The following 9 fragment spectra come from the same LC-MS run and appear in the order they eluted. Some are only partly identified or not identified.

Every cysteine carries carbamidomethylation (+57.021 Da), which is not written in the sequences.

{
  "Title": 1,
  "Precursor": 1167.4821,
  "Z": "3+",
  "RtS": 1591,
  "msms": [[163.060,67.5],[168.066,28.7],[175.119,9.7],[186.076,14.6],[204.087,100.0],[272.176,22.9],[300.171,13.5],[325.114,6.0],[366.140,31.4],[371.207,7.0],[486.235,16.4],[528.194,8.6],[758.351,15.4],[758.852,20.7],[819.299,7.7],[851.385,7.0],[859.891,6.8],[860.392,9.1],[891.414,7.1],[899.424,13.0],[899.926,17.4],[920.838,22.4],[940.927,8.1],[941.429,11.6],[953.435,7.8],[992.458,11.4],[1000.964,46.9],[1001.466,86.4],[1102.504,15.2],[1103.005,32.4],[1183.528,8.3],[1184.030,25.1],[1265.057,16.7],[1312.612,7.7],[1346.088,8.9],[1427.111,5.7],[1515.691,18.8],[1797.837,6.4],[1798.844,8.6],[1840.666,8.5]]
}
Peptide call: WIADPSPQN(+1702.58)STTEHSK
Match confidence: very likely
Runners-up: nothing close
Elemental formula: C141H222N24O78
Bonds covered: 3 of 15
Ion assignments: {"y12": 1312.612, "b2": 300.171, "b3": 371.207, "b4": 486.235, "b9-NH3": 992.458, "a2": 272.176, "oxonium HexNAc-2H2O": 168.066, "oxonium HexNAc-H2O": 186.076, "oxonium HexNAc": 204.087, "oxonium HexHexNAc": 366.140, "oxonium Hex2HexNAc": 528.194, "Y0²⁺": 899.424, "Y1²⁺": 1000.964, "Y2²⁺": 1102.504, "Y3²⁺": 1183.528, "Y0": 1797.837, "Y0²⁺ isotope": 899.926, "Y1²⁺ isotope": 1001.466, "Y2²⁺ isotope": 1103.005, "Y0 isotope": 1798.844}

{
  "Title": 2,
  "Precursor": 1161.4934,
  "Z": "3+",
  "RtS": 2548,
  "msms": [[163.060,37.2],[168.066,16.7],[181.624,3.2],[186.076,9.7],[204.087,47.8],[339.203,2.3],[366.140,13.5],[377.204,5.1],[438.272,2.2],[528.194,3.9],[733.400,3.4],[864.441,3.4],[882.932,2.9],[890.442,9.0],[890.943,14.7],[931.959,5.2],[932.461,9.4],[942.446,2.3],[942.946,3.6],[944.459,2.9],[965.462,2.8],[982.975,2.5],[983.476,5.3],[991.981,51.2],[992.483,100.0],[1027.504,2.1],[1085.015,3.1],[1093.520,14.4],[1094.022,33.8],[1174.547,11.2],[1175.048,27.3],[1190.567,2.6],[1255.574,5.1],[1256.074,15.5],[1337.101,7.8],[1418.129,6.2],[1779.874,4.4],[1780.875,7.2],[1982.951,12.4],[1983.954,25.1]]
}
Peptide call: VPLQSAHMYYN(+1702.58)VTEK
Match confidence: very likely
Runners-up: nothing close
Elemental formula: C144H228N22O74S
Bonds covered: 7 of 14
Ion assignments: {"y3": 377.204, "y10": 1255.574, "b4": 438.272, "b7": 733.400, "b8": 864.441, "b9": 1027.504, "b10": 1190.567, "oxonium HexNAc-2H2O": 168.066, "oxonium HexNAc-H2O": 186.076, "oxonium HexNAc": 204.087, "oxonium HexHexNAc": 366.140, "oxonium Hex2HexNAc": 528.194, "Y0²⁺": 890.442, "Y1²⁺": 991.981, "Y2²⁺": 1093.520, "Y3²⁺": 1174.547, "Y0": 1779.874, "Y1": 1982.951, "int(PLQ)": 339.203, "Y0²⁺ isotope": 890.943, "Y1²⁺ isotope": 992.483, "Y2²⁺ isotope": 1094.022, "Y3²⁺ isotope": 1175.048, "Y0 isotope": 1780.875, "Y1 isotope": 1983.954}

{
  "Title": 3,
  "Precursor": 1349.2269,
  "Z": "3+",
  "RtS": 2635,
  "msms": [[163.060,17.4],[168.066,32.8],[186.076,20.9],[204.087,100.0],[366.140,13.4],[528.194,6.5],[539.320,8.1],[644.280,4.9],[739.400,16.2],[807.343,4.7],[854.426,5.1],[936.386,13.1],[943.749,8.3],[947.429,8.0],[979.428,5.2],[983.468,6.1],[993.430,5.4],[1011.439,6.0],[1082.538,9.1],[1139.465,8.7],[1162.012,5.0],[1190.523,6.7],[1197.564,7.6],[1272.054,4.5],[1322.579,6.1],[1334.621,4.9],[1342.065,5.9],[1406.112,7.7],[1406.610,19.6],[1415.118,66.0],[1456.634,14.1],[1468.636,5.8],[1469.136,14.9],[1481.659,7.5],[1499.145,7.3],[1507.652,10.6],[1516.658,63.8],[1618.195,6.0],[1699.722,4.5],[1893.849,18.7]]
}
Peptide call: N(+1216.42)ATYGHYEPGEEFHDVEDAETYKK
Match confidence: very likely
Runners-up: nothing close
Elemental formula: C171H249N33O80
Bonds covered: 15 of 23
Ion assignments: {"y4": 539.320, "y6": 739.400, "y7": 854.426, "y8": 983.468, "y9": 1082.538, "y10": 1197.564, "y11": 1334.621, "y16": 1893.849, "y16²⁺": 947.429, "y19²⁺": 1162.012, "y20²⁺": 1190.523, "y21²⁺": 1272.054, "y22²⁺": 1322.579, "b6": 644.280, "b7": 807.343, "b8": 936.386, "b23²⁺": 1342.065, "oxonium HexNAc-2H2O": 168.066, "oxonium HexNAc-H2O": 186.076, "oxonium HexNAc": 204.087, "oxonium HexHexNAc": 366.140, "oxonium Hex2HexNAc": 528.194, "Y0³⁺": 943.749, "Y1³⁺": 1011.439, "Y0²⁺": 1415.118, "Y1²⁺": 1516.658, "Y2²⁺": 1618.195}

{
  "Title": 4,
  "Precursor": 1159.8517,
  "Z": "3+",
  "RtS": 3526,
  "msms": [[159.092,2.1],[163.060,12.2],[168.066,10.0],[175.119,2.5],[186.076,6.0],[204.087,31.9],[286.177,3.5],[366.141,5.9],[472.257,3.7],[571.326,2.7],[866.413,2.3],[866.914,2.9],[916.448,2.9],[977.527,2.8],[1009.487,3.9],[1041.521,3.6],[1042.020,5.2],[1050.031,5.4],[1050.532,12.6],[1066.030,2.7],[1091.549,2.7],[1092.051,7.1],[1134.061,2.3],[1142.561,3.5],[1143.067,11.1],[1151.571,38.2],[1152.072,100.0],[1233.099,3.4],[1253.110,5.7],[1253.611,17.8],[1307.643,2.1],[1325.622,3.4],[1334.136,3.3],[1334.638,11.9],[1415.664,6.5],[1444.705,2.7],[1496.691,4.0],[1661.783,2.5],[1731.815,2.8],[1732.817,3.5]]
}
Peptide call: TALWVATDHNTDN(+1378.48)TSAILR
Match confidence: very likely
Runners-up: nothing close
Elemental formula: C142H229N29O71
Bonds covered: 5 of 18
Ion assignments: {"y1": 175.119, "b3": 286.177, "b4": 472.257, "b5": 571.326, "b12": 1325.622, "oxonium HexNAc-2H2O": 168.066, "oxonium HexNAc-H2O": 186.076, "oxonium HexNAc": 204.087, "oxonium HexHexNAc": 366.141, "Y0²⁺": 1050.031, "Y1²⁺": 1151.571, "Y2²⁺": 1253.110, "Y3²⁺": 1334.136, "Imm-W": 159.092, "Y0²⁺ isotope": 1050.532, "Y1²⁺ isotope": 1152.072}

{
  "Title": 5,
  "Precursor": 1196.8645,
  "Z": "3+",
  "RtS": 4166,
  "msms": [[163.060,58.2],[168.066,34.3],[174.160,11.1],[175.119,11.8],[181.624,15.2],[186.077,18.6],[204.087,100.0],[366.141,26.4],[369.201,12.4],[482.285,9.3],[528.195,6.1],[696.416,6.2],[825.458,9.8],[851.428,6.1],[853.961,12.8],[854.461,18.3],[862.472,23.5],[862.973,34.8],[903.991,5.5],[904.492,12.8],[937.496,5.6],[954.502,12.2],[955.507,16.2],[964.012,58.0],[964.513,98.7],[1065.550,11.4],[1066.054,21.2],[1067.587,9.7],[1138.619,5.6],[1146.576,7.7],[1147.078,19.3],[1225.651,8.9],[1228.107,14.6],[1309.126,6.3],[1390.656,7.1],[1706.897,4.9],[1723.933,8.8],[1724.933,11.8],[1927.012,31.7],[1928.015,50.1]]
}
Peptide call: LLAN(+1864.63)SSALEETILGHR
Match confidence: very likely
Runners-up: nothing close
Elemental formula: C144H242N24O80
Bonds covered: 9 of 15
Ion assignments: {"y1": 175.119, "y3": 369.201, "y4": 482.285, "y6": 696.416, "y7": 825.458, "y8": 954.502, "y9": 1067.587, "y10": 1138.619, "y11": 1225.651, "oxonium HexNAc-2H2O": 168.066, "oxonium HexNAc-H2O": 186.077, "oxonium HexNAc": 204.087, "oxonium HexHexNAc": 366.141, "oxonium Hex2HexNAc": 528.195, "Y0²⁺": 862.472, "Y1²⁺": 964.012, "Y2²⁺": 1065.550, "Y3²⁺": 1146.576, "Y0": 1723.933, "Y1": 1927.012, "Y0²⁺ isotope": 862.973, "Y1²⁺ isotope": 964.513, "Y2²⁺ isotope": 1066.054, "Y3²⁺ isotope": 1147.078, "Y0 isotope": 1724.933, "Y1 isotope": 1928.015}

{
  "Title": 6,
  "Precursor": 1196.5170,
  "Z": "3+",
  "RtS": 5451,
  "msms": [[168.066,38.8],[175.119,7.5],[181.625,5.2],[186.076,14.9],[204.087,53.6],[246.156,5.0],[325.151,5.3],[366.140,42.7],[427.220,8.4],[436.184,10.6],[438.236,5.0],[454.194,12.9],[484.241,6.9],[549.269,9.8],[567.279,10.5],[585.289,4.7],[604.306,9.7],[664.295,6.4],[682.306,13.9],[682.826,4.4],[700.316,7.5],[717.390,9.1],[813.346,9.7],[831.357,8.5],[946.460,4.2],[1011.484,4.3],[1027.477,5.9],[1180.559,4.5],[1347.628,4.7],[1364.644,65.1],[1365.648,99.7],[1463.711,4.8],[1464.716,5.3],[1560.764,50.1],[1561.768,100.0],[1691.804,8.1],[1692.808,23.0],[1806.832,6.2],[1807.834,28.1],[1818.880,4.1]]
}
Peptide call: unidentified

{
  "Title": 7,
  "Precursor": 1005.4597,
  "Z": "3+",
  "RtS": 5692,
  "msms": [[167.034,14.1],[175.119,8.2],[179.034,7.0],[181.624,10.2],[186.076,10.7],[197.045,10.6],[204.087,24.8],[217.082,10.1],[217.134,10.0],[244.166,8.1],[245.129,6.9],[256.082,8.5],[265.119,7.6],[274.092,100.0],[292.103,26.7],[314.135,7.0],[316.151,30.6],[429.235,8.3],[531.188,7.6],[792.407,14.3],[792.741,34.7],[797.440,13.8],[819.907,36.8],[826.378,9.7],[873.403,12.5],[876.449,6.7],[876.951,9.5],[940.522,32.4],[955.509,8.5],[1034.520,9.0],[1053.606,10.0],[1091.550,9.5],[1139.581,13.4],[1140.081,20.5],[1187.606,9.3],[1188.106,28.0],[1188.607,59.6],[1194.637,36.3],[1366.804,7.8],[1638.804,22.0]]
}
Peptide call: unidentified

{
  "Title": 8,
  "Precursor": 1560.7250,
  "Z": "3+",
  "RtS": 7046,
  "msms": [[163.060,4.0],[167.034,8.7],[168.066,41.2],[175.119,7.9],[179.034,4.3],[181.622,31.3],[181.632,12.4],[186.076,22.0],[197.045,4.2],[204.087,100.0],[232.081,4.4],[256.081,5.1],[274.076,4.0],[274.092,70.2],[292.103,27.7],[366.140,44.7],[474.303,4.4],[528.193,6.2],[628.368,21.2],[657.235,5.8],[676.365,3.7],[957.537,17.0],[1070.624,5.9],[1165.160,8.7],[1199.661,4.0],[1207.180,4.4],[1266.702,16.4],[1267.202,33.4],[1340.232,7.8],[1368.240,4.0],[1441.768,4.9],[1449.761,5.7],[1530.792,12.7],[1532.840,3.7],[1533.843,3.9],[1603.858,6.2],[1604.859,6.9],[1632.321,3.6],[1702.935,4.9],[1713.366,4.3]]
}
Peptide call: KLNASIVASFVELPLASDVSLR carrying about 2351 Da of N-glycan of unsettled composition
Match confidence: very likely
Runners-up: nothing close
Ion assignments: {"y1": 175.119, "y4": 474.303, "y6": 676.365, "y9": 957.537, "y10": 1070.624, "y11": 1199.661, "y14": 1532.840, "y15": 1603.858, "y16": 1702.935, "oxonium HexNAc-2H2O": 168.066, "oxonium HexNAc-H2O": 186.076, "oxonium HexNAc": 204.087, "oxonium HexHexNAc": 366.140, "oxonium Hex2HexNAc": 528.193, "Y0²⁺": 1165.160, "Y1²⁺": 1266.702, "Y2²⁺": 1368.240, "Y1²⁺ isotope": 1267.202, "y14 isotope": 1533.843, "y15 isotope": 1604.859}

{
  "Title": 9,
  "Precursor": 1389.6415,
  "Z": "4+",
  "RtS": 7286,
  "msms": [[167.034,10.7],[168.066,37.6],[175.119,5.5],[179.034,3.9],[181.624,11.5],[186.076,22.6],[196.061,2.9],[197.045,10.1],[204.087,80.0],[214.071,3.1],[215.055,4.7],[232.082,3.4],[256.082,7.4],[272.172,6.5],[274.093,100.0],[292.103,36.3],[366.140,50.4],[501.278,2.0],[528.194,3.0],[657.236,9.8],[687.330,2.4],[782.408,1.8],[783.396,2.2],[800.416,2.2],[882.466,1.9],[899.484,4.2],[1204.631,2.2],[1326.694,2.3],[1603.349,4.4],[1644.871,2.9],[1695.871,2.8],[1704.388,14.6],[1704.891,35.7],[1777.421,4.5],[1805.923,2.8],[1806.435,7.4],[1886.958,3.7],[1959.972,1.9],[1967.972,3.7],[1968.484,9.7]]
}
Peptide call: LTGSDVNLVAENLLSPEDIVLFHN(+2350.83)ITQPR
Match confidence: very likely
Runners-up: nothing close
Elemental formula: C232H376N44O111
Bonds covered: 7 of 28
Ion assignments: {"y1": 175.119, "y2": 272.172, "y4": 501.278, "b7": 687.330, "b8": 800.416, "b9": 899.484, "b13": 1326.694, "b8-H2O": 782.408, "b8-NH3": 783.396, "oxonium HexNAc-2H2O": 168.066, "oxonium HexNAc-H2O": 186.076, "oxonium HexNAc": 204.087, "oxonium NeuAc-H2O": 274.093, "oxonium NeuAc": 292.103, "oxonium HexHexNAc": 366.140, "oxonium Hex2HexNAc": 528.194, "oxonium HexHexNAcNeuAc": 657.236, "Y1²⁺": 1704.388, "Y1+Fuc²⁺": 1777.421, "Y2²⁺": 1805.923, "Y3²⁺": 1886.958, "Y4²⁺": 1967.972, "Y1²⁺ isotope": 1704.891, "Y2²⁺ isotope": 1806.435, "Y4²⁺ isotope": 1968.484}

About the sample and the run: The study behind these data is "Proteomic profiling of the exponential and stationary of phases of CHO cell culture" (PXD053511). Source organism: Cricetulus griseus. Experimental condition: strain: CHO-K1GS (non-antibody producing); material: cell pellet; medium: CD FortiCHO with 4 mM L-glutamine; treatment: cycloheximide before harvest; dose: 100 µg/ml for 5 min; time: 96 h (exponential phase). The digestion used trypsin. Fragment spectra were generated by HCD and measured on Orbitrap Eclipse.